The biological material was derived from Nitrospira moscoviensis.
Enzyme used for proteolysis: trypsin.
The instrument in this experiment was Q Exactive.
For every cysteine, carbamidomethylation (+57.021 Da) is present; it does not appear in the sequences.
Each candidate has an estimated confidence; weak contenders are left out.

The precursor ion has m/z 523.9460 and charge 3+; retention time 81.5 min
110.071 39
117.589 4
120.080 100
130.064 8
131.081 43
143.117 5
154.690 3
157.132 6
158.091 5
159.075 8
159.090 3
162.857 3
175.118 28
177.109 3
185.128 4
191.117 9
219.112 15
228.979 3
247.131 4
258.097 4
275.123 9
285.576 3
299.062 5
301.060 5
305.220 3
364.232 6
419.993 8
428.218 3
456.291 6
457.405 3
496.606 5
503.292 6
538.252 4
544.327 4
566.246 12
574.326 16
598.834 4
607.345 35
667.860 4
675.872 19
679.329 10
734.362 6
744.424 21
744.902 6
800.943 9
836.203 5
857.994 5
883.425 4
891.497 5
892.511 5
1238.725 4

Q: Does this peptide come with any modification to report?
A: No reportable modification.

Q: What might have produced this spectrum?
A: HNGWALFGLAQSLR
Estimated confidence: very high

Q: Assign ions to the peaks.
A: immonium H = 110.071, immonium F = 120.080, AL-CO internal = 157.132, y1-NH3+ = 158.091, immonium W = 159.090, y1+ = 175.118, AL internal = 185.128, y4+ = 503.292, a5+ = 538.252, b5+ = 566.246, y5+ = 574.326, b6+ = 679.329, y7+ = 744.424, b8+ = 883.425, y8+ = 891.497